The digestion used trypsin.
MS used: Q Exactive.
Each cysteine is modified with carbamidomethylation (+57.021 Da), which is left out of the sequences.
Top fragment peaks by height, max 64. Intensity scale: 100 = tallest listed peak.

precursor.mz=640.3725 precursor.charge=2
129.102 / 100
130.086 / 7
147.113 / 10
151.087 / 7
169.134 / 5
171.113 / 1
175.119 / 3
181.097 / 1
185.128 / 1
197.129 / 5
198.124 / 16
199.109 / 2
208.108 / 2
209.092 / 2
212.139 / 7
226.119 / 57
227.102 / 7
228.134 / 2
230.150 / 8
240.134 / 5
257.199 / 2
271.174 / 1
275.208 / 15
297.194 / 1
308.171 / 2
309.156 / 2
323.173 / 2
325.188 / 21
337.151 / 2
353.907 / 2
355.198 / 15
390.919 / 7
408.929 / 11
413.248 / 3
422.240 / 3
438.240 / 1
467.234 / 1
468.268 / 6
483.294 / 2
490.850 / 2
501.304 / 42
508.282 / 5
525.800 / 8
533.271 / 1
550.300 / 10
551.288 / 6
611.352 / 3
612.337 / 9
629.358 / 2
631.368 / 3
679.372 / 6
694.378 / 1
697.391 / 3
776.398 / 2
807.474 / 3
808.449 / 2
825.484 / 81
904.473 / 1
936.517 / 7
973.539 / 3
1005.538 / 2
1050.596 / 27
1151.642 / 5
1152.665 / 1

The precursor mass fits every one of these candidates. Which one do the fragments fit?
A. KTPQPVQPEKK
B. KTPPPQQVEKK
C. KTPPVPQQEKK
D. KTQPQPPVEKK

A, KTPQPVQPEKK. The number of matched b and y ions is 11 for A, 9 for B, 7 for C and 9 for D.

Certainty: confident
Fragment ions:
129.10 y1-H2O
130.09 y1-NH3
147.11 y1
169.13 internal-PV-CO
171.11 internal-TP-CO
181.10 internal-TP-H2O
197.13 internal-PV
198.12 internal-PQ-CO
199.11 internal-TP
209.09 internal-PE-H2O
212.14 b2-H2O
226.12 internal-PQ
227.10 internal-PE
228.13 internal-VQ
230.15 b2
257.20 y2-H2O
275.21 y2
323.17 internal-PQP
325.19 internal-QPV
355.20 internal-PEK
413.25 y7++
422.24 internal-PQPV
438.24 b4-NH3
468.27 y8-H2O++
483.29 y4-H2O
501.30 y4
525.80 y9++
550.30 internal-PQPVQ
611.35 y5-H2O
612.34 y5-NH3
629.36 y5
631.37 prec-H2O++
807.47 y7-H2O
825.48 y7
936.52 y8-NH3
1005.54 b9
1050.60 y9
1151.64 y10